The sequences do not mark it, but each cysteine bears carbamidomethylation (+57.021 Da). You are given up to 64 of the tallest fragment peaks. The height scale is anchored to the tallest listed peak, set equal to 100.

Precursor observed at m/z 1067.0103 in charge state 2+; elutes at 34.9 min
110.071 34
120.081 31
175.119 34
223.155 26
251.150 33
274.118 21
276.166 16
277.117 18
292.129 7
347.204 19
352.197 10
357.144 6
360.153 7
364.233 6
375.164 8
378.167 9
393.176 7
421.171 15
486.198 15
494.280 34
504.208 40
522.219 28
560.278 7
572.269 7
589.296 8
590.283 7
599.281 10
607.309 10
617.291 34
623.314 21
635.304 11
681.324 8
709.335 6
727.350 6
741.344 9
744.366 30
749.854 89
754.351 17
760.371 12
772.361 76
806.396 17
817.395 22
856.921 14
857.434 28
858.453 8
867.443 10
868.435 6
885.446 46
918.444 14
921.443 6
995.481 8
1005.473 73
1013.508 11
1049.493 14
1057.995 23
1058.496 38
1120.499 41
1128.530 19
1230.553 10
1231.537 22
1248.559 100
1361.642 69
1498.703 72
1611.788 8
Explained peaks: 110.071 is imm. H; 120.081 is imm. F; 175.119 is y1; 223.155 is int. IH-CO; 251.150 is int. IH; 274.118 is b3-H2O; 276.166 is y2; 277.117 is int. FE; 292.129 is b3; 347.204 is y3; 352.197 is int. TIH; 360.153 is int. FET-H2O; 364.233 is int. IHI; 378.167 is int. FET; 393.176 is a4; 421.171 is b4; 504.208 is b5-H2O; 522.219 is b5; 599.281 is b11-H2O^2; 607.309 is a6; 617.291 is b6-H2O; 623.314 is y5; 635.304 is b6; 681.324 is y12^2; 741.344 is y13-NH3^2; 744.366 is a7; 749.854 is y13^2; 754.351 is b7-H2O; 760.371 is y6; 772.361 is b7; 806.396 is y14^2; 817.395 is y7; 856.921 is y15^2; 867.443 is b8-H2O; 885.446 is b8; 918.444 is y8; 921.443 is y16^2; 1005.473 is y9; 1013.508 is b9; 1057.995 is p-H2O^2; 1058.496 is p-NH3^2; 1120.499 is y10; 1128.530 is b10; 1230.553 is y11-H2O; 1231.537 is y11-NH3; 1248.559 is y11; 1361.642 is y12; 1498.703 is y13; 1611.788 is y14
Likeliest peptide: GSFETIHIQDSTGHEFATR
Match confidence: probable, 90%
Intensity explained: 89% | Backbone bonds with an ion: 15 of 18 | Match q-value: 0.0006

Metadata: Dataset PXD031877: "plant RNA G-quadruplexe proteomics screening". Organism of origin: Arabidopsis thaliana. The peptides result from digestion with trypsin. Data were collected on Q Exactive HF-X.